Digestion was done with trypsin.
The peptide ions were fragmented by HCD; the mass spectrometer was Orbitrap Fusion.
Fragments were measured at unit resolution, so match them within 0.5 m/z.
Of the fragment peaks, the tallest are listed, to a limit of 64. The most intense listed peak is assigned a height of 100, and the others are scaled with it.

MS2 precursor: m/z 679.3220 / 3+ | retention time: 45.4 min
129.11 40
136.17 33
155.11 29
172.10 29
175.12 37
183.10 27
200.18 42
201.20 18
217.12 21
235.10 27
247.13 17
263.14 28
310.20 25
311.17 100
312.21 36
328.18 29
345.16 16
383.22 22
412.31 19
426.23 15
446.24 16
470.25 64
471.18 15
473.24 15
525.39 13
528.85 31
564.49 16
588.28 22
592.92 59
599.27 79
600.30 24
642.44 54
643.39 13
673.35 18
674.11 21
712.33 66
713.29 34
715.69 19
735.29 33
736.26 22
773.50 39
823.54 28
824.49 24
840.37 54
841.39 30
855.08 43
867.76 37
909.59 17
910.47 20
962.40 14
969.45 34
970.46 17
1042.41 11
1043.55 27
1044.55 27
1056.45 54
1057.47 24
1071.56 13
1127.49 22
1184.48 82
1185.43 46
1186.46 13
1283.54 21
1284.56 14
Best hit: QAQYN(+0.98)FVGASEQLESAHR
Confidence: 90%
Next best: none
Elemental formula: C87H130N26O31; Share of listed intensity explained: 66%; Bonds covered: 15 of 17; Measured neutral mass: 2034.944 Da
Assignments:
129.11 40 none
136.17 33 imm(Y)
155.11 29 none
172.10 29 a2
175.12 37 y1
183.10 27 b2-NH3
200.18 42 b2
201.20 18 none
217.12 21 none
235.10 27 none
247.13 17 none
263.14 28 none
310.20 25 b3-H2O
311.17 100 none
312.21 36 none
328.18 29 b3
345.16 16 none
383.22 22 y3
412.31 19 none
426.23 15 none
446.24 16 none
470.25 64 y4
471.18 15 y4 isotope
473.24 15 b4-H2O
525.39 13 b10-H2O 2+
528.85 31 y9 2+
564.49 16 y10 2+
588.28 22 b5-H2O
592.92 59 y11 2+
599.27 79 y5
600.30 24 y5 isotope
642.44 54 y12 2+
643.39 13 none
673.35 18 parent-H2O 3+
674.11 21 none
712.33 66 y6
713.29 34 y6 isotope
715.69 19 y13 2+
735.29 33 b6-H2O
736.26 22 none
773.50 39 y14 2+
823.54 28 none
824.49 24 none
840.37 54 y7
841.39 30 y7 isotope
855.08 43 y15 2+
867.76 37 none
909.59 17 none
910.47 20 none
962.40 14 b9-H2O
969.45 34 y8
970.46 17 y8 isotope
1042.41 11 none
1043.55 27 none
1044.55 27 none
1056.45 54 y9
1057.47 24 y9 isotope
1071.56 13 none
1127.49 22 y10
1184.48 82 y11
1185.43 46 y11 isotope
1186.46 13 none
1283.54 21 y12
1284.56 14 y12 isotope